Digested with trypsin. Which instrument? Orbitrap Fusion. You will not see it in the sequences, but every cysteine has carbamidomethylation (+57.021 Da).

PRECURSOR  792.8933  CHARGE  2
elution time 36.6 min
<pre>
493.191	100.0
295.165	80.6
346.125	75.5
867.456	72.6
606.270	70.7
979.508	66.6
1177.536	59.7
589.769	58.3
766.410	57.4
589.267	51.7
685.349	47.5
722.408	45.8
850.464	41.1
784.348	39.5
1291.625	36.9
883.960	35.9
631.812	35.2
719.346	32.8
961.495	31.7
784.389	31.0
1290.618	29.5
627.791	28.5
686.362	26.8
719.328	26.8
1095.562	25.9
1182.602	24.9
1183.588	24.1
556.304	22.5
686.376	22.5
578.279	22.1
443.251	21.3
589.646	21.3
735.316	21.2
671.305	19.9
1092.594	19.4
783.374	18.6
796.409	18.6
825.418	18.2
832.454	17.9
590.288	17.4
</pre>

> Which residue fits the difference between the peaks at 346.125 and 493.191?
Spacing 147.066 -> phenylalanine (F), residue mass 147.068.

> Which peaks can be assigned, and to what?
y2+ (295.165) | y6+ (722.408) | y7+ (850.464) | y8+ (979.508) | y9+ (1092.594) | b3+ (346.125) | b4+ (493.191) | b5+ (606.270) | b6+ (735.316) | b10+ (1177.536) | b10++ (589.267) | b11+ (1290.618) | y7-H2O+ (832.454) | y8-H2O+ (961.495) | a5+ (578.279) | b10++ isotope (589.769) | b11+ isotope (1291.625)

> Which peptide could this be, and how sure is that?
SEEFIEQGKEIYI
Reliability: firm, 99%

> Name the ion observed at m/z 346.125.
Identity of m/z 346.125: b3+ - the first 3 residues (SEE), charge 1+.

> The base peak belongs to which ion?
m/z 493.191 = b4+; the first 4 residues (SEEF), charge 1+.

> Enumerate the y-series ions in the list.
y2, y6, y7, y8 and y9.